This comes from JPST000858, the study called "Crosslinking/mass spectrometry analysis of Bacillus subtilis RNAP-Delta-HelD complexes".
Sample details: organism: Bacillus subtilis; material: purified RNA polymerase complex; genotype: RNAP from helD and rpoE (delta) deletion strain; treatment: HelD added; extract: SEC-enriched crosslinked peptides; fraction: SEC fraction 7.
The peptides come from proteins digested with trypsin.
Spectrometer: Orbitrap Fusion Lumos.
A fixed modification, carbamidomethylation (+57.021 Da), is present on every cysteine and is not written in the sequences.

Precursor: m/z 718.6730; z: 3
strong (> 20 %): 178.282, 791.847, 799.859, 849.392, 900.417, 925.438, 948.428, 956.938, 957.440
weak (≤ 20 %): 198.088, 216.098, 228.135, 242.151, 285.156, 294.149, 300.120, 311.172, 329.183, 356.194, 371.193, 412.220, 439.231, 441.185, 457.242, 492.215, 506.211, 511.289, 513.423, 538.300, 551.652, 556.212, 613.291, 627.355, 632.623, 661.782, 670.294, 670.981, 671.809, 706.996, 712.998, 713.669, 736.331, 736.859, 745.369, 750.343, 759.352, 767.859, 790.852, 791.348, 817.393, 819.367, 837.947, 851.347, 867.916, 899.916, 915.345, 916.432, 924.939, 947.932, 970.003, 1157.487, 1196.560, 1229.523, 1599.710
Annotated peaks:
ion	m/z
y2	294.149
y3	441.185
y4	556.212
y7	915.345
y9	1157.487
y13²⁺	799.859
y14²⁺	849.392
y15²⁺	899.916
y16²⁺	956.938
b3	242.151
b4	356.194
b5	457.242
y4-CH4SO	492.215
y7-CH4SO	851.347
y13-CH4SO²⁺	767.859
y13-H2O²⁺	790.852
y13-NH3²⁺	791.348
y14-CH4SO²⁺	817.393
y15-CH4SO²⁺	867.916
y16-CH4SO²⁺	924.939
y16-H2O²⁺	947.932
y16-NH3²⁺	948.428
b5-H2O	439.231
b6-H2O	538.300
p-NH3³⁺	712.998
int. GIN	285.156
int. INT-H2O	311.172
int. INT	329.183
int. QEL	371.193
y13-NH3²⁺ 13C	791.847
y15²⁺ 13C	900.417
y16²⁺ 13C	957.440
Best hit: AGINTVQELANKTEEDM[Oxidation]M[Oxidation]K
Reliability: 99%
PTMs: oxidation on M17 and oxidation on M18
Molecular formula: C87H148N24O35S2
Calculated mass: 2152.9980 Da
Cleavages seen: 9 of 18
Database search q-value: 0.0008
Precursor neutral mass: 2152.997 Da
Order not shown by the fragments: A1-I3, Q7-A10, N11-K12, T13-E15, M18-K19